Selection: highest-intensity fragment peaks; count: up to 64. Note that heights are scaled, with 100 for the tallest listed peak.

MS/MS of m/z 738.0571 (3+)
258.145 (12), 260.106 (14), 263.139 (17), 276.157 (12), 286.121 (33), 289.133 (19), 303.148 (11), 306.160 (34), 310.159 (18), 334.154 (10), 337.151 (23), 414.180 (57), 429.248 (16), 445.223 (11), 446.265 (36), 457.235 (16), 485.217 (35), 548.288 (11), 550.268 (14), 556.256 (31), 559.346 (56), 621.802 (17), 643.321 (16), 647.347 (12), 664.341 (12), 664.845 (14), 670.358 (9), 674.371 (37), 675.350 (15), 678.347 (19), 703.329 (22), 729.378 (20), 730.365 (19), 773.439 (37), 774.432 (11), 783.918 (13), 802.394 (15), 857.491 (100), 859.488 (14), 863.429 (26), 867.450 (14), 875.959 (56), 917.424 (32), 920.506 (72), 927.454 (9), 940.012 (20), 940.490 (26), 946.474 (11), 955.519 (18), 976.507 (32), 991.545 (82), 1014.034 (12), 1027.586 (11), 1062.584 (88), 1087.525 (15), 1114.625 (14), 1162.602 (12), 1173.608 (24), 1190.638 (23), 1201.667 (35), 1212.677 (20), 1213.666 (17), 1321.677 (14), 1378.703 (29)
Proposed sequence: WFKPSDLHSSGIPLVLMER (prob. 99%)
Mass error: -0.7 ppm
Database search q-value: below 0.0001
Protein match: Helix-turn-helix transcriptional regulator (BHS09_10560, A0AAE6FY23)
Position in protein: 228-246
Taxon: Myxococcus xanthus
Neutral mass: 2211.149 Da
Order taken from the database: W1-F2, P4-S5, D6-H8, P13-L14, L16-R19
Assignments:
548.288 y4
647.347 y5
857.491 y7
429.248 y7(2+)
1027.586 y9
1114.625 y10
1201.667 y11
783.918 y14(2+)
875.959 y16(2+)
940.012 y17(2+)
334.154 b2
621.802 b11(2+)
678.347 b12(2+)
1321.677 y12-NH3
867.450 y16-NH3(2+)
445.223 b3-NH3
946.474 b17-NH3(2+)
306.160 a2
258.145 int SGI

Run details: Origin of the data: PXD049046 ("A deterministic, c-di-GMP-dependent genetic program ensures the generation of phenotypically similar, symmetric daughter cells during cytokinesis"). Sampled organism(s): Myxococcus xanthus. Proteins were subjected to digestion with trypsin. Fragmentation: HCD; instrument: Orbitrap Exploris 480.